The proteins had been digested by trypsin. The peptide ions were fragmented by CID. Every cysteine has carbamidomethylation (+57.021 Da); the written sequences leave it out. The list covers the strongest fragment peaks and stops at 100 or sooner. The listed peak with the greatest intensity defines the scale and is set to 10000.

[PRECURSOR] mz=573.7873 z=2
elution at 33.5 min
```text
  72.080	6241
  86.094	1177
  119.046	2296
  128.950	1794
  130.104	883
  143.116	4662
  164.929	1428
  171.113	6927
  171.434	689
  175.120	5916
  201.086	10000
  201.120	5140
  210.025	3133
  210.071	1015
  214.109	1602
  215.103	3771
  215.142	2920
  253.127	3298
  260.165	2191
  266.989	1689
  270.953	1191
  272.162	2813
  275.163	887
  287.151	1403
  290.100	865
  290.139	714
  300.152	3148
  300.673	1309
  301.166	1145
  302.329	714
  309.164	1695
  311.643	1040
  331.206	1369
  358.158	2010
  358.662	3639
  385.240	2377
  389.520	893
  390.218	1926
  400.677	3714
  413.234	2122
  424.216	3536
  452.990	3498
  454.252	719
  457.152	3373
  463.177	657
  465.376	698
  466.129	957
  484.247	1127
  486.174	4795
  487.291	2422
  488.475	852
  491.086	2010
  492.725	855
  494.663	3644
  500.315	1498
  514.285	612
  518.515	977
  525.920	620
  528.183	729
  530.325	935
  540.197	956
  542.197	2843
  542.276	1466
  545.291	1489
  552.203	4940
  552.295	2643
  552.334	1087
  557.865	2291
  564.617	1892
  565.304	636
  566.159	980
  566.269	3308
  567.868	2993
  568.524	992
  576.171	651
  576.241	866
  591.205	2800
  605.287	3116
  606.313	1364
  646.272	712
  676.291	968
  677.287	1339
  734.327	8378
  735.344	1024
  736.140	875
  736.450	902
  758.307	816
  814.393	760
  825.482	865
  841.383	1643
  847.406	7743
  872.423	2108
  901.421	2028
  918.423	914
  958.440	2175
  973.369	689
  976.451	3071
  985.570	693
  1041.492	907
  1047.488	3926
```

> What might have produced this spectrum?
#1 VAELESEVDR: 0.99

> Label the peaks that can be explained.
734.327 is y6; 847.406 is y7; 171.113 is b2; 72.080 is immonium V; 175.120 is y1; 143.116 is a2; 1047.488 is y9; 358.662 is y6-H2O²⁺; 424.216 is y7²⁺; 300.152 is b3; 605.287 is y5; 976.451 is y8; 272.162 is a3; 385.240 is a4; 958.440 is y8-H2O; 413.234 is b4; 542.276 is b5; 86.094 is immonium L/I; 290.139 is y2; 514.285 is a5

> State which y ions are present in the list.
y1, y2, y5, y6, y7, y8 and y9.